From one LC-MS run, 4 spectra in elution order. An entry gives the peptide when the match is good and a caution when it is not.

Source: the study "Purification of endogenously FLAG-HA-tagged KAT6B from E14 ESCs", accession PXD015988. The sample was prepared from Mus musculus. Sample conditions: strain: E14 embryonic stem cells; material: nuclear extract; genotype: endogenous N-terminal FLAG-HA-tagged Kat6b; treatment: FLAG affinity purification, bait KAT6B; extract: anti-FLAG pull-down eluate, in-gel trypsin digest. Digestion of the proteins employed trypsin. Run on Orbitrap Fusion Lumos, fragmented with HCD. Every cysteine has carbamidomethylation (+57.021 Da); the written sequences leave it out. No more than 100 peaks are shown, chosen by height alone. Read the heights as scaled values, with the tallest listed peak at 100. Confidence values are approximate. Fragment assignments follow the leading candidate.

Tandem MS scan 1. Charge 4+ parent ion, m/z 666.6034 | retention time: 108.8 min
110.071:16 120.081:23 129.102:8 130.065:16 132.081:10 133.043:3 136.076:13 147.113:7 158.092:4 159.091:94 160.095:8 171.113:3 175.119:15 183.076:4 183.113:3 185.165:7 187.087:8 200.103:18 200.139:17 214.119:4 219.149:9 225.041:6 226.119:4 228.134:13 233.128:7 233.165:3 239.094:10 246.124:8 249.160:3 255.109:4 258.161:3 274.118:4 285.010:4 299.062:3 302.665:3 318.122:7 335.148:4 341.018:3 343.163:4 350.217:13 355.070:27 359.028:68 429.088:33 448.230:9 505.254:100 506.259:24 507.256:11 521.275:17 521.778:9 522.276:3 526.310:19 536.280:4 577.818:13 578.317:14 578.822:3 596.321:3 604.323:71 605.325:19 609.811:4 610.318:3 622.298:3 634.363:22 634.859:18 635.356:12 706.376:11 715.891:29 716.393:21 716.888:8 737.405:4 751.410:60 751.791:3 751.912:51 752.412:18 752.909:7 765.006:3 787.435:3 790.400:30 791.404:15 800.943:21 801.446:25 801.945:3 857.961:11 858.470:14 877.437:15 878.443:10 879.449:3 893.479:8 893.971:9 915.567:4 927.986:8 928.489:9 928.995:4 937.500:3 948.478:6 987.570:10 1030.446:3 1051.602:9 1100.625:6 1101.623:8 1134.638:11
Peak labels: 175.119 y(1)+ +R, 335.148 y(2)+ +C, 448.230 y(3)+ +L, 505.254 y(4)+ +G, 604.323 y(5)+ +V, 302.665 y(5)++, 790.400 y(6)+ +W, 877.437 y(7)+ +S, 948.478 y(8)+ +A, 350.217 b(3)+ +VLH, 536.280 b(5)+ +AD, 521.275 b(10)++, 577.818 b(11)++ +I, 634.363 b(12)++ +L, 715.891 b(13)++ +Y, 751.410 b(14)++ +A, 800.943 b(15)++ +V, 857.961 b(16)++ +N, 893.479 b(17)++ +A, 158.092 y(1)-NH3+, 318.122 y(2)-NH3+, 927.986 b(18)-H2O++, 185.165 a(2)+, 171.113 internal VA, 214.119 internal VN, 246.124 internal SW-CO, 274.118 internal SW, 110.071 immonium H, 133.043 immonium C(cam), 136.076 immonium Y, 159.091 immonium W, 160.095 immonium W isotope, 506.259 y(4)+ isotope, 521.778 b(10)++ isotope, 522.276 b(10)++ 2nd isotope, 578.317 b(11)++ isotope, 578.822 b(11)++ 2nd isotope, 605.325 y(5)+ isotope, 634.859 b(12)++ isotope, 635.356 b(12)++ 2nd isotope, 716.393 b(13)++ isotope, 751.912 b(14)++ isotope, 752.412 b(14)++ 2nd isotope, 752.909 b(14)++ 3rd isotope, 791.404 y(6)+ isotope, 801.446 b(15)++ isotope, 801.945 b(15)++ 2nd isotope, 858.470 b(16)++ isotope, 878.443 y(7)+ isotope, 879.449 y(7)+ 2nd isotope, 928.489 b(18)-H2O++ isotope, 928.995 b(18)-H2O++ 2nd isotope
Leading candidate: VLHADVAPTHILYAVNASWVGLCR selected as M+1, 99%
PTMs: only the fixed ones | Monoisotopic mass: 2661.3850 Da | Share of listed intensity explained: 66% | Source protein: Polynucleotide 5'-hydroxyl-kinase NOL9 (Nol9, Q3TZX8) | Position in protein: 576-599 | Organism: Mus musculus | Residues the ladder does not order: V1-H3, A4-D5, V6-H10

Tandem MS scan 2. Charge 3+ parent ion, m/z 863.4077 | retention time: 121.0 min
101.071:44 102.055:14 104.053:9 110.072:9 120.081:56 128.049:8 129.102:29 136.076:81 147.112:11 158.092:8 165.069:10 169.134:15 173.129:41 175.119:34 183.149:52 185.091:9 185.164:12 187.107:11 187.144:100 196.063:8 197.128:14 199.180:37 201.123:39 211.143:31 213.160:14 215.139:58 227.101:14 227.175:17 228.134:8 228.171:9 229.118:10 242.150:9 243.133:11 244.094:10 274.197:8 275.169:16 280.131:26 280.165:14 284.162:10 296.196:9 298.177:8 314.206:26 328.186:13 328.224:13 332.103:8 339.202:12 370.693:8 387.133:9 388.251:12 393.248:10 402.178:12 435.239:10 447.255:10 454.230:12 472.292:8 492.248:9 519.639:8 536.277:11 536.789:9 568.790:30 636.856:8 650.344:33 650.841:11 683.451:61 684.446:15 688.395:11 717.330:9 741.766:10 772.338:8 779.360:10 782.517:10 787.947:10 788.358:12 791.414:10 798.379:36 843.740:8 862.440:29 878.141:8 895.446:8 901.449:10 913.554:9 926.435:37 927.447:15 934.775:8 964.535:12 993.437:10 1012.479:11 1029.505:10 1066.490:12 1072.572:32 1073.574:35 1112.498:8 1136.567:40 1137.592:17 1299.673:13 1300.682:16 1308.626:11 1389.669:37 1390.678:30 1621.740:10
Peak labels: 175.119 y(1)+ +R, 435.239 y(3)+ +LM[Oxidation], 536.277 y(4)+ +T, 798.379 y(6)+ +DF, 926.435 y(7)+ +Q, 1136.567 y(9)+ +PL, 568.790 y(9)++, 1308.626 y(11)+ +GD, 215.139 b(2)+ +TI, 328.224 b(3)+ +L, 788.358 b(7)+, 901.449 b(8)+ +I, 1029.505 b(9)+ +Q, 158.092 y(1)-NH3+, 862.440 y(7)-CH4SO+, 1072.572 y(9)-CH4SO+, 536.789 y(9)-CH4SO++, 197.128 b(2)-H2O+, 1012.479 b(9)-NH3+, 187.144 a(2)+, 332.103 internal GNC, 339.202 internal PLQ, 402.178 internal CIQ, 454.230 internal DPLQ, 492.248 internal IQYS, 101.071 immonium Q, 102.055 immonium E, 104.053 immonium M, 120.081 immonium F, 136.076 immonium Y, 1073.574 y(9)-CH4SO+ isotope
Leading candidate: TILEGNCIQYSGDPLQDFTLM[Oxidation]R selected as M+1, 98%
PTMs: oxidation on M21 | Monoisotopic mass: 2586.2094 Da | Share of listed intensity explained: 43% | Source protein: CCAAT/enhancer-binding protein zeta (Cebpz, P53569) | Position in protein: 734-755 | Organism: Mus musculus | Residues the ladder does not order: T1-I2, E4-C7, Y10-S11, G12-D13, P14-L15, D17-F18, L20-M21

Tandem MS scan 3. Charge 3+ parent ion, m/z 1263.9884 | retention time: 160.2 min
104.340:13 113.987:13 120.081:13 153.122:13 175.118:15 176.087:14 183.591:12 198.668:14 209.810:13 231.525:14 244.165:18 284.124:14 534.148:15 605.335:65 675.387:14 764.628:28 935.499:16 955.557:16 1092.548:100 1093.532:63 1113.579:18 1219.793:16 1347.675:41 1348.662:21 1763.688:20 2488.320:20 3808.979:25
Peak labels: 175.118 y(1)+ +R, 605.335 y(5)+, 1092.548 y(10)+, 1347.675 y(13)+ +PAS, 955.557 b(9)+, 284.124 internal PDA, 120.081 immonium F
Leading candidate: YLGVQLPLAPATSFPLWNVTGTNPASPDAGFPFVSR selected as M+2, 55%

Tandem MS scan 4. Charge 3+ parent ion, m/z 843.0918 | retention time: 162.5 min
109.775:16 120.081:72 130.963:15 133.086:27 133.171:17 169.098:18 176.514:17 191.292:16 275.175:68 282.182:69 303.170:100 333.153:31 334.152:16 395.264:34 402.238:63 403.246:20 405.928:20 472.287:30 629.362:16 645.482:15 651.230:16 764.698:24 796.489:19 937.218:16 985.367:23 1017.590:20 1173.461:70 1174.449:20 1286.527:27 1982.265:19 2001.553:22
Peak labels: 985.367 y(8)+, 1173.461 y(10)+ +TS, 1286.527 y(11)+ +L, 303.170 b(2)+ +[Delta:H(2)C(2)]-IY, 402.238 b(3)+ +V, 796.489 b(7)+, 275.175 a(2)+, 169.098 internal PA, 282.182 internal PAL, 333.153 internal FGQ, 395.264 internal PALI, 120.081 immonium F
Leading candidate: [Delta:H(2)C(2)]-IYVPALIFGQLLTSSNYDDDEK, 35%